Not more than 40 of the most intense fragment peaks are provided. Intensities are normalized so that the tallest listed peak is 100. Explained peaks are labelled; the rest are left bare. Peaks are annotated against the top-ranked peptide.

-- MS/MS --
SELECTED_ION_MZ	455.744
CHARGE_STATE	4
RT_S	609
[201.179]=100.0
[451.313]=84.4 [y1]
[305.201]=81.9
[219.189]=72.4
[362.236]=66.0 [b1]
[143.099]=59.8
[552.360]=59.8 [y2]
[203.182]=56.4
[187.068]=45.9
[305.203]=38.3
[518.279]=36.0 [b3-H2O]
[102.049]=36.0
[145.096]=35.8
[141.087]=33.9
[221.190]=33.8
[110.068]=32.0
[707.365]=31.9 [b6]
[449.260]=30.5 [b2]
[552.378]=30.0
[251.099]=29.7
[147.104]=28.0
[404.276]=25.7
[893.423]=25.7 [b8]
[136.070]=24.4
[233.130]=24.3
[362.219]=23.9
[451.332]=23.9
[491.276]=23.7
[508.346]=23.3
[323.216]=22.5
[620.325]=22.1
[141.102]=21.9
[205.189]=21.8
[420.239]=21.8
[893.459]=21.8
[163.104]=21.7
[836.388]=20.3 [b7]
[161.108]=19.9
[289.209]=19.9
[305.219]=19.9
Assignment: [+304.2054]-GSSGGGEGFEVTK[+304.2054] 99%
Modified residues: an iTRAQ 8-plex tag on the N-terminus and an iTRAQ 8-plex tag on K13 | Molecular formula: C64[13C]14H126N20[15N]2O27 | Share of listed intensity explained: 24% | Bond coverage: 7 of 12 | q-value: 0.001 | Observed mass: 1818.947 Da | Order not shown by the fragments: S3-G6, F9-V11

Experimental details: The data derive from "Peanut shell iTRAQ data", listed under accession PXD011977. The sample was sourced from Arachis hypogaea. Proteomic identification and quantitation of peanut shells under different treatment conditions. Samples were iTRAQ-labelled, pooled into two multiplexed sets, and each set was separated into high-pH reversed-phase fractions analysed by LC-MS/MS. The proteins were cleaved with trypsin. What were the spectra measured on? TripleTOF 5600.